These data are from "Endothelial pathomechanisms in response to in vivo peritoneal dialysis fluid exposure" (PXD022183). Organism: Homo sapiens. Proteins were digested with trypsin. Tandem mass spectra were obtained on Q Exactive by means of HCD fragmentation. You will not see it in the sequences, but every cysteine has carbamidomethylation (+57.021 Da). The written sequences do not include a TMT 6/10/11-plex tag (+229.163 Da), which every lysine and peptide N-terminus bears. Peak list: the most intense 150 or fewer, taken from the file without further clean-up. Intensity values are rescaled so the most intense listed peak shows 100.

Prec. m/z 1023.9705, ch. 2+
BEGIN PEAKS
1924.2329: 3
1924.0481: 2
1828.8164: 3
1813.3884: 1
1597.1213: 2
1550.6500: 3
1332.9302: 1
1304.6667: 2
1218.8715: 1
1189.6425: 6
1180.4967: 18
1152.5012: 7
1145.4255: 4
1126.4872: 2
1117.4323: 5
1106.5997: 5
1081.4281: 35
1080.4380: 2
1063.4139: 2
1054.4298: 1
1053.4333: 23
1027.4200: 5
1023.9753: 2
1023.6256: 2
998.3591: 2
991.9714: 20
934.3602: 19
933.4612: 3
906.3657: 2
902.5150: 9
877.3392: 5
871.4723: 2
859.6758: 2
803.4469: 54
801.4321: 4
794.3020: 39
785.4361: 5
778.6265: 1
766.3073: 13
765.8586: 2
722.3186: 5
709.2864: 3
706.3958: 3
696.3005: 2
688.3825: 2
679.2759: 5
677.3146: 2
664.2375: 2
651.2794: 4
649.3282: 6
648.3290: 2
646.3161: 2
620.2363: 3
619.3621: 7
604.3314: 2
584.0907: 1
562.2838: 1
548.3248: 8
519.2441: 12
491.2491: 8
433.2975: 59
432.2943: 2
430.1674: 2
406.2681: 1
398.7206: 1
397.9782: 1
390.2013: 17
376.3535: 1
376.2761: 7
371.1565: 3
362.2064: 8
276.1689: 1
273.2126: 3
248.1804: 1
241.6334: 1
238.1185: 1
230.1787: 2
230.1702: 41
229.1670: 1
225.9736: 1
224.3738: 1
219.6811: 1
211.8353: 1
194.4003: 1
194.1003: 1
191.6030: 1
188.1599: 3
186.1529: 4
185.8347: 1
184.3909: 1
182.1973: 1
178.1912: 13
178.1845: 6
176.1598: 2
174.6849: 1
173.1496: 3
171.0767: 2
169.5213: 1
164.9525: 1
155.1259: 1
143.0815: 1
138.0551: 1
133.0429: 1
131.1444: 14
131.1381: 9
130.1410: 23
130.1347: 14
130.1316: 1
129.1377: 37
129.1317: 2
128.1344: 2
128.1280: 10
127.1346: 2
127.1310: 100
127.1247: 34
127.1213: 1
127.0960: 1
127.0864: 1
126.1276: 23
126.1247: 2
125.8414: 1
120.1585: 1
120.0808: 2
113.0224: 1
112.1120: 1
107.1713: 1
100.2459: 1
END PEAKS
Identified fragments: y1 +K at 376.2761, y2 +G at 433.2975, y3 +D at 548.3248, y4 +A at 619.3621, y5 +S at 706.3958, y6 +P at 803.4469, y7 +V at 902.5150, y9 +GF at 1106.5997, b1 +C at 390.2013, b2 +E at 519.2441, b3 +C at 679.2759, b4 +D at 794.3020, b6 +M(ox)G at 998.3591, b7 +F at 1145.4255, y5-H2O at 688.3825, y6-H2O at 785.4361, y10-CH4SO at 1189.6425, y11-CH4SO at 1304.6667, b5-CH4SO at 877.3392, b6-CH4SO at 934.3602, b7-CH4SO at 1081.4281, b8-CH4SO at 1180.4967, b12-CH4SO at 1550.6500, a1 at 362.2064, a2 at 491.2491, a3 at 651.2794, a4 at 766.3073, a7 at 1117.4323, p-CH4SO^2 at 991.9714, p^2 at 1023.9753, PSAD internal at 371.1565, imm(F) at 120.0808, imm(C(cam)) at 133.0429, tag ion at 230.1702, tag reporter at 126.1247, tag reporter at 126.1276, tag reporter at 127.1213, tag reporter at 127.1247, tag reporter at 127.1310, tag reporter at 127.1346, tag reporter at 128.1280, tag reporter at 128.1344, tag reporter at 129.1317, tag reporter at 129.1377, tag reporter at 130.1316, tag reporter at 130.1347, tag reporter at 130.1410, tag reporter at 131.1381, tag reporter at 131.1444
Sequence: CECDM(ox)GFVPSADGK
Conf.: 99%
PTMs: oxidation on M5
Molecular formula: C79[13C]8H137N19[15N]2O29S3
Bond coverage: 13 of 13
From protein: Fibrillin-1 (FBN1, P35555)
Location: 1429-1442
Measured neutral mass: 2045.926 Da
Residues the ladder does not order: none